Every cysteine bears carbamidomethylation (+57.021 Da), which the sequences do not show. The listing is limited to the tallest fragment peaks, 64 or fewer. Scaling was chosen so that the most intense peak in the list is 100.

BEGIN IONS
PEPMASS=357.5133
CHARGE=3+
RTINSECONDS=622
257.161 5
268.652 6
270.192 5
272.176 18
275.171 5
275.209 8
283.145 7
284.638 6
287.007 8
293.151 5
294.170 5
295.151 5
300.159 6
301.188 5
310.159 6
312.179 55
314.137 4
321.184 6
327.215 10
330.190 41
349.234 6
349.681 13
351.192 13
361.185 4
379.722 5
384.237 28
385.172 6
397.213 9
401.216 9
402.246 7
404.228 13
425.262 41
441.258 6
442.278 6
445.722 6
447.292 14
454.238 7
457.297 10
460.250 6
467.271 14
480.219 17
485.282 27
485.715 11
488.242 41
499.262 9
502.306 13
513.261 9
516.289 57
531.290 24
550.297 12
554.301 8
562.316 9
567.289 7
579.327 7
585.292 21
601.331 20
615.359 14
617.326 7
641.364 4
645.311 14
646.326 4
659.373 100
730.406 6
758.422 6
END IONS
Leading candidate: YNDKFQQK, highly likely, 90%
Modified residues: none
Formula: C48H71N13O15
Error: -1.1 ppm
Bond coverage: 4 of 7
Residues whose order the peaks leave open: D3-K4, F5-Q6, Q7-K8
Peak identities: y2-H2O = 257.161, y2 = 275.171, y6 2+ = 397.213, y7-NH3 2+ = 445.722, y7 2+ = 454.238, y4 = 550.297
Probably mixed in: RLGGTCLHR/3 at m/z 357.19, with b2 = 270.192, y2 = 312.179, b3 = 327.215, b4 = 384.237, y3 = 425.262, b5 = 485.282, y4 = 585.292, b6 = 645.311

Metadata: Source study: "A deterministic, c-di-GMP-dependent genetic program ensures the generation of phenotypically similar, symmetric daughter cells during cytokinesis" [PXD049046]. The biological source of the sample is Myxococcus xanthus. Conditions of this sample: material: cells; treatment: biotin 100 µM and cephalexin 35 µg/ml; time: 4 h; medium: 1% CTT liquid medium; extract: streptavidin enrichment of biotinylated proteins, on-bead tryptic digest. Protein digestion was performed with trypsin. Mass spectrometer Orbitrap Exploris 480, fragmentation HCD.